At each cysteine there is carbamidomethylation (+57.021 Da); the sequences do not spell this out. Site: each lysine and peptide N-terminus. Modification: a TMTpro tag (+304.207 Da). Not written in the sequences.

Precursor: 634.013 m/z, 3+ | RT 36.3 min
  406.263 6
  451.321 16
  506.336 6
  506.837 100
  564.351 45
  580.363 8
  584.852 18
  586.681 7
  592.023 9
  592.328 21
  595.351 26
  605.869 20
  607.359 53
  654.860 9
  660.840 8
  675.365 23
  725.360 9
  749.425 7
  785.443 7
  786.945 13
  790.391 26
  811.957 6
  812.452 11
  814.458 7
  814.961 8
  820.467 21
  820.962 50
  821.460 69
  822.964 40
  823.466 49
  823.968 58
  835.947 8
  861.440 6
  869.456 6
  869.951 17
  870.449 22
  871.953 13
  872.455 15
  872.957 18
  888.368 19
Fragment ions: 451.321: y1 +K; 580.363: y2 +E; 506.837: y3^2+ +K; 564.351: y4^2+ +D; 654.860: y5^2+ +T(ph); 406.263: b1 +T; 592.328: b3 +AD; 888.368: b5 +T(ph)D; 660.840: b6^2+ +K; 725.360: b7^2+ +E; 605.869: y5-H3PO4^2+; 675.365: b4-H3PO4; 790.391: b5-H3PO4
Best match: TADT(ph)DKEK
Assignment confidence: secure
Elemental formula: C60[13C]21H138N13[15N]6O29P | Calculated monoisotopic mass: 1899.0172 Da | Bond coverage: 6 of 7 | Protein match: Peroxiredoxin (PF3D7_1027300, Q8IJD0) | Location: 205-212 | Organism: Plasmodium falciparum

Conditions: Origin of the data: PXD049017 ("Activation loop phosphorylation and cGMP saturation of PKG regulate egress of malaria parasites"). Species: Plasmodium falciparum 3D7. Experimental condition: strain: 3D7; material: schizonts; treatment: compound 2 for 2 h then washout for 15 min; extract: phosphopeptides (SMOAC TiO2 and Fe-NTA), high pH reversed-phase fraction; tmt mix: PKG-GFP control, pkg T695A and pkg T695E lines (rapamycin treated), 3 biological x 2 technical replicates; fraction: 4. The digestion used trypsin. Fragmentation by CID; spectra measured on Orbitrap Eclipse.